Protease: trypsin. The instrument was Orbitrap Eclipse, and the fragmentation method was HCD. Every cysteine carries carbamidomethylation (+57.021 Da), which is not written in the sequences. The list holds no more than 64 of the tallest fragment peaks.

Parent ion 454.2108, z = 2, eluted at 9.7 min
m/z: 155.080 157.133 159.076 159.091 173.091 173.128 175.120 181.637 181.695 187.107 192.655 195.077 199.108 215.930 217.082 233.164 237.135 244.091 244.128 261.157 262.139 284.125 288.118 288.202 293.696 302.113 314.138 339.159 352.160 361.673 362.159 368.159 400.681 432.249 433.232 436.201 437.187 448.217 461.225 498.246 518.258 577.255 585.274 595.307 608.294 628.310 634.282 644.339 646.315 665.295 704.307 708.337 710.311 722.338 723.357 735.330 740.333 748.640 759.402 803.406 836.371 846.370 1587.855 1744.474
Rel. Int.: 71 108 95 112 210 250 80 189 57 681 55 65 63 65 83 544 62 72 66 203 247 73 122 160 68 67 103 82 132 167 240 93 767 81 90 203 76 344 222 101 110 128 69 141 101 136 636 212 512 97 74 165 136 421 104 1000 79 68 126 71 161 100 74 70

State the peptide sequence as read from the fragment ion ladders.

The precursor has m/z 454.2108 and charge 2+, which gives a neutral mass of 906.407 Da.

y ladder from the C-terminus, baseline water + proton = 19.018:
y2 262.139: +243.121 = a gap, perhaps D + K, or R + S
y3 448.217: +186.078 = W
y4 577.255: +129.038 = E
y5 634.282: +57.027 = G
y6 735.330: +101.048 = T
y7 836.371: +101.041 = T
Going from the last y ion to the whole peptide (MH+): 71.04 = A

Partial sequence: ATTGEW[243.121].

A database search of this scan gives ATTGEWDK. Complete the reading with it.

- DK: calculated 243.122, observed 243.121
Whole peptide: calculated 906.408 Da, measured 906.407.

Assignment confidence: 0.99
Fragment assignments: 155.080 = b(2)-H2O, 159.091 = Imm-W, 173.091 = b(2), 244.128 = y(2)-H2O, 262.139 = y(2), 288.118 = internal-TGE, 448.217 = y(3), 577.255 = y(4), 634.282 = y(5), 735.330 = y(6), 836.371 = y(7)